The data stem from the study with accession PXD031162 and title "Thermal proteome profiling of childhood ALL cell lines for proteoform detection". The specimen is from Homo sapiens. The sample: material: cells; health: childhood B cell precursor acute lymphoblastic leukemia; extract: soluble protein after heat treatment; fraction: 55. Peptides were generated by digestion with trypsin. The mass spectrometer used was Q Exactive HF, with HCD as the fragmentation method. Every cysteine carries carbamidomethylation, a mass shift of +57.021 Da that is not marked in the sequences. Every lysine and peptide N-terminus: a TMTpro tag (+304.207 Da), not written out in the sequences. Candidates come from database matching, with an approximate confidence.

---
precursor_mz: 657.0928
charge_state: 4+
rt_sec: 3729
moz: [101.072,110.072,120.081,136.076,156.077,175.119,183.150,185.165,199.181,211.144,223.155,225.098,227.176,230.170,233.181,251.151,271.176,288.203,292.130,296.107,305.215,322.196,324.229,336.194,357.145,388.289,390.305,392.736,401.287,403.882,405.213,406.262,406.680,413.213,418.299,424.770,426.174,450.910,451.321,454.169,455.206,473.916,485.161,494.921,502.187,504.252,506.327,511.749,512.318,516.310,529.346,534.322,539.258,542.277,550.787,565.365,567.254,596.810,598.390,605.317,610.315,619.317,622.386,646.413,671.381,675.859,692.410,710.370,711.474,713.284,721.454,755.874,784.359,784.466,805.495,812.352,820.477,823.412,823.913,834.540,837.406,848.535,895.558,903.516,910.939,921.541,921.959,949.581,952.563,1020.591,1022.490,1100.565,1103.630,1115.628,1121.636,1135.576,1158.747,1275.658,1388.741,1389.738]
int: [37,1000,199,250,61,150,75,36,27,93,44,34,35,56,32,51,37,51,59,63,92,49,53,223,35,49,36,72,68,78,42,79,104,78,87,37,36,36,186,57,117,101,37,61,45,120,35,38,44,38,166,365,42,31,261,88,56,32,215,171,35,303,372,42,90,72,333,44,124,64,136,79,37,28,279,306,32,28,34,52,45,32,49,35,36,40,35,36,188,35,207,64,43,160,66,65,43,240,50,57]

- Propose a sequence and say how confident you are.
  1) TQHLSNDHICYFLYQILR, 99%

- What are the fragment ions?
  immonium H 110.07
b2 534.32
y5 692.41
b8++ 619.32
y6 805.50
b7++ 550.79
immonium Y 136.08
y9 1275.66
b3++ 336.19
immonium F 120.08
y7 952.56
y4 529.35
y8 1115.63
y1 175.12
b10+++ 504.25
cleaved tag 305.22
b3 671.38
b1 406.26
b10++ 755.87
b8+++ 413.21
b4++ 392.74
b9++ 675.86
y3 401.29
b7 1100.57
YQ internal 292.13
SNDH internal 454.17
y10 isotope 1389.74
HL internal 251.15
y2 288.20
y10 1388.74
b11++ 837.41
HL-CO internal 223.16
y4-NH3 512.32
LYQ internal 405.21
b2-H2O 516.31
immonium Q 101.07
y2-NH3 271.18
b12++ 910.94
b9+++ 450.91
b8-H2O++ 610.32
IL internal 227.18
a2 506.33
b7-NH3++ 542.28
b4 784.47
IL-CO internal 199.18

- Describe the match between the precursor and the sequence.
  Calculated m/z 657.0946 implies an error of -2.8 ppm.